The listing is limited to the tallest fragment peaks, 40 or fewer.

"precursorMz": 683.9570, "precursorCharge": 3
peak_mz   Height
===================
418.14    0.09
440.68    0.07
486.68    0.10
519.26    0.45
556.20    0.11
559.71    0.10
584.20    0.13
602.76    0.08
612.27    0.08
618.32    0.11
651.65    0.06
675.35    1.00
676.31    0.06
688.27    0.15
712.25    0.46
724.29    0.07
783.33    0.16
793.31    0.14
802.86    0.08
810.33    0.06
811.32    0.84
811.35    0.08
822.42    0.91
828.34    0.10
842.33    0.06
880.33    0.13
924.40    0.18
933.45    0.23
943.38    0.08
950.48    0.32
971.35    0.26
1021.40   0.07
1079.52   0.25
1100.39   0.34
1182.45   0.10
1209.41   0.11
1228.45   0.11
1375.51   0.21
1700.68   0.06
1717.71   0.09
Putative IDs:
- SDEDHQVC(cam)EQFGVWGEK | 99%
Modified residues: carbamidomethylation on C8 | Formula: C87H124N24O32S | Calculated monoisotopic mass: 2048.8534 Da | Precursor mass error: -2.1 ppm | Bonds covered: 11 of 16 | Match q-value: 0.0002 | Protein's organism: Escherichia coli | Neutral mass: 2048.849 Da
Annotated peaks:
m/z 519.26: y4
m/z 618.32: y5
m/z 675.35: y6
m/z 822.42: y7
m/z 950.48: y8
m/z 1079.52: y9
m/z 924.40: y15++
m/z 584.20: b5
m/z 712.25: b6
m/z 811.32: b7
m/z 971.35: b8
m/z 1100.39: b9
m/z 1228.45: b10
m/z 1375.51: b11
m/z 688.27: b11++
m/z 1717.71: b14
m/z 933.45: y8-NH3
m/z 793.31: b7-H2O
m/z 1700.68: b14-NH3
m/z 943.38: b16-H2O++
m/z 556.20: a5
m/z 783.33: a7
m/z 418.14: int(C(cam)EQ)

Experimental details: The study's record names Saccharomyces cerevisiae and Escherichia coli str. K-12 substr. W3110. The sample: extract: newly synthesised protein eluate (amino acid-blocked streptavidin beads). Peptides were produced with trypsin as the protease. Measurements were performed with Bruker Daltonics timsTOF series as the instrument.